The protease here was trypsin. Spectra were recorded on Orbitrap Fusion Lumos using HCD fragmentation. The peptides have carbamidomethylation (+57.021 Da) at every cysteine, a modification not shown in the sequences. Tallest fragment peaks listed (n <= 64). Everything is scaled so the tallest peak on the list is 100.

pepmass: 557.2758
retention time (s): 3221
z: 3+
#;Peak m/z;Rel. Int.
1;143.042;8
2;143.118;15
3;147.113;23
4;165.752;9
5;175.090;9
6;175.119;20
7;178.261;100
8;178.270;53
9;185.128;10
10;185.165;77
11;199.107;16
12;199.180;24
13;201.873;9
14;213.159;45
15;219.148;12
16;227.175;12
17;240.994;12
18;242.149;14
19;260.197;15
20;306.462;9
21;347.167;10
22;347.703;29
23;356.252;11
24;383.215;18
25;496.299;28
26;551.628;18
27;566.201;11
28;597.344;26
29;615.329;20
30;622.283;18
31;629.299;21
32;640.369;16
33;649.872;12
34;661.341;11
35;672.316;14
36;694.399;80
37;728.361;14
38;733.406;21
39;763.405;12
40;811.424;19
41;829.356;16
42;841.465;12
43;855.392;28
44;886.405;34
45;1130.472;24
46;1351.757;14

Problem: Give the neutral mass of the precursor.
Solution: It comes to 1668.806 Da, via (m/z − 1.00728) × 3.

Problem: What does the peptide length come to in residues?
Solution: 14 residues.

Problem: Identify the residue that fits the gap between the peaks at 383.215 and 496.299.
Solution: With a residue mass of 113.084, leucine or isoleucine (L/I) matches the gap of 113.084.

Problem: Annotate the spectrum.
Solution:
175.119  y1 +R
383.215  y3 +AH
496.299  y4 +I
597.344  y5 +T
694.399  y6 +P
347.703  y6^2+
841.465  y7 +F
661.341  y11^2+
829.356  b7

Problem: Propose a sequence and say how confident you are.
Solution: FSNM(ox)LGYFPTIAHR - confident

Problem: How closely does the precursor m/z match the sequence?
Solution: The deviation from the calculated m/z of 557.2767 is -1.6 ppm.

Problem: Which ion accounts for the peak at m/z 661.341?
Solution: Peak at m/z 661.341, assigned y11^2+: the last 11 residues (MLGYFPTIAHR), charge 2+.

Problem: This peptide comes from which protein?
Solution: NADH-ubiquinone oxidoreductase chain 5 (ND5, A0A895G7R8, Papio anubis), residues 522 to 535.

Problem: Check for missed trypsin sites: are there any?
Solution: The peptide contains none.